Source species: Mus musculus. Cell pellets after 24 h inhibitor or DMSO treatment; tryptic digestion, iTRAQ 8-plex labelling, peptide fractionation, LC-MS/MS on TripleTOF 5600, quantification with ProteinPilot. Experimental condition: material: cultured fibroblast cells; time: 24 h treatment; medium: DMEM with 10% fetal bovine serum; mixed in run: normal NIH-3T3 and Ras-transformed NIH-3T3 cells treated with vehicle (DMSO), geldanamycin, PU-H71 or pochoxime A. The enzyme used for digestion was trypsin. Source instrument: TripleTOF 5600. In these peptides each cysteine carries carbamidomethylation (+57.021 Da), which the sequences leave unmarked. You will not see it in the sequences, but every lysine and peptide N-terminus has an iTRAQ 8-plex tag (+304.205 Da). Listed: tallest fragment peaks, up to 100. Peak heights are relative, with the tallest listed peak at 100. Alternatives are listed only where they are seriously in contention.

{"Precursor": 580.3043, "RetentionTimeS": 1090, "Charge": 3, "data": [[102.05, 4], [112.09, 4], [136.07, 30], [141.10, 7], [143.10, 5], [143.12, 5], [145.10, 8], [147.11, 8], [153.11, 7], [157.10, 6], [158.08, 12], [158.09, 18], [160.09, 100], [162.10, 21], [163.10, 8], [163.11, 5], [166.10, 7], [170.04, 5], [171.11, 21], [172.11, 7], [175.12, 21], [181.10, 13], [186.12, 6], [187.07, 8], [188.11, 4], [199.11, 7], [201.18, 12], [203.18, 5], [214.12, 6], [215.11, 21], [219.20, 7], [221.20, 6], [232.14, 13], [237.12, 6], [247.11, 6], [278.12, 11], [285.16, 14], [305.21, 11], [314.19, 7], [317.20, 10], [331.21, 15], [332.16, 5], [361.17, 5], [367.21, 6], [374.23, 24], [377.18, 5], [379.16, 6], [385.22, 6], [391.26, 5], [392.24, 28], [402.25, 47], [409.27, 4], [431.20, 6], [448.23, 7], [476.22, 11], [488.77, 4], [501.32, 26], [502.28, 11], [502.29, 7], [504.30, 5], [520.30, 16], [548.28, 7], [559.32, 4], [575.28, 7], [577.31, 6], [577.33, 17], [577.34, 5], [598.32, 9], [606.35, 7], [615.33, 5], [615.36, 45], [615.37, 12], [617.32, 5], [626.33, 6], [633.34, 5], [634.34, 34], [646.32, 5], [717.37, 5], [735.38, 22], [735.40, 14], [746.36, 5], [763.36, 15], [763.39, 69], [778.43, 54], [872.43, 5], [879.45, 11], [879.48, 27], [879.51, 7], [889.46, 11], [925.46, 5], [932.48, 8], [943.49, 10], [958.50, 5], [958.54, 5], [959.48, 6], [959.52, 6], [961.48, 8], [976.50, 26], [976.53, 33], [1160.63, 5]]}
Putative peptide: SQGGEPTYNVAVGR, 99%
Elemental formula: C67[13C]7H119N22[15N]O25 | Monoisotopic mass: 1737.8953 Da | Precursor error: -2.4 ppm | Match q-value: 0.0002 | Species: Mus musculus | Precursor neutral mass: 1737.891 Da | Stretches of unproven order: none
Fragment ions: {"Y immonium": 136.07, "int VA-28": 143.12, "y1-17": 158.09, "int VA": 171.11, "y1": 175.12, "int PT-18": 181.10, "int GE": 187.07, "int PT": 199.11, "y2-17": 215.11, "y2": 232.14, "y3-17": 314.19, "y3": 331.21, "int YNV": 377.18, "int TYN": 379.16, "y4-17": 385.22, "b1": 392.24, "y4": 402.25, "int PTYN": 476.22, "y9^2": 488.77, "y5": 501.32, "b2-18": 502.29, "b2": 520.30, "b3-18": 559.32, "int PTYNV": 575.28, "b3": 577.33, "y6-17": 598.32, "a4": 606.35, "y6": 615.36, "b4-17": 617.32, "b4": 634.34, "int PTYNVA": 646.32, "b5-17": 746.36, "b5": 763.39, "y7": 778.43, "y8": 879.48, "b7-18": 943.49, "y9-18": 958.50, "y9-17": 959.48, "b7": 961.48, "y9": 976.53}